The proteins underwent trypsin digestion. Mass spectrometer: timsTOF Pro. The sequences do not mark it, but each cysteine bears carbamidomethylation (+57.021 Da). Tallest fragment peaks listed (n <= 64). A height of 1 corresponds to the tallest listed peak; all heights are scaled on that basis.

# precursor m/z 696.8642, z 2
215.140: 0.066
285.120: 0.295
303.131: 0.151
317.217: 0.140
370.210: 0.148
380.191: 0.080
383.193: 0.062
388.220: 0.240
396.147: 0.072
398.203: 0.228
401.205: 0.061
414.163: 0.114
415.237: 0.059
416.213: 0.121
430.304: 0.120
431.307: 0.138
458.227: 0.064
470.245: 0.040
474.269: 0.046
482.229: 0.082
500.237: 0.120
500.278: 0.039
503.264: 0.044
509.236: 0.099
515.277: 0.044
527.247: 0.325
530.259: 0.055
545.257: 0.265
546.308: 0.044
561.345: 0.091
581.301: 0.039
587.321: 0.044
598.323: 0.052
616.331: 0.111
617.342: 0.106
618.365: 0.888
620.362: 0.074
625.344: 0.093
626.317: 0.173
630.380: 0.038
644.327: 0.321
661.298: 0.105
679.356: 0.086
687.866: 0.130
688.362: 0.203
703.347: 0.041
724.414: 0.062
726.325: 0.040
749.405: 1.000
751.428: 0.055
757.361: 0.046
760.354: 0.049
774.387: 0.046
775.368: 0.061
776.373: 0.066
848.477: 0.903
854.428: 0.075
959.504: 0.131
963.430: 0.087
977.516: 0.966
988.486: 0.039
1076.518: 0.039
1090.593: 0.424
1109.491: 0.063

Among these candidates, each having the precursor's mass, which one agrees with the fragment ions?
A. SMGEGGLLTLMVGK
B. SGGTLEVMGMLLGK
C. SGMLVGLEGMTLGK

B

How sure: firm, 99%
Peak identities: 215.140 TL internal, 285.120 b4-H2O, 303.131 b4, 317.217 y3, 388.220 a5, 398.203 b5-H2O, 401.205 GTLE internal, 415.237 GMLL internal, 416.213 b5, 430.304 y4, 527.247 b6-H2O, 545.257 b6, 561.345 y5, 587.321 y11-H2O++, 616.331 y12-NH3++, 618.365 y6, 626.317 b7-H2O, 644.327 b7, 687.866 parent-H2O++, 688.362 parent-NH3++, 749.405 y7, 757.361 b8-H2O, 775.368 b8, 848.477 y8, 959.504 y9-H2O, 963.430 b10, 977.516 y9, 1076.518 b11, 1090.593 y10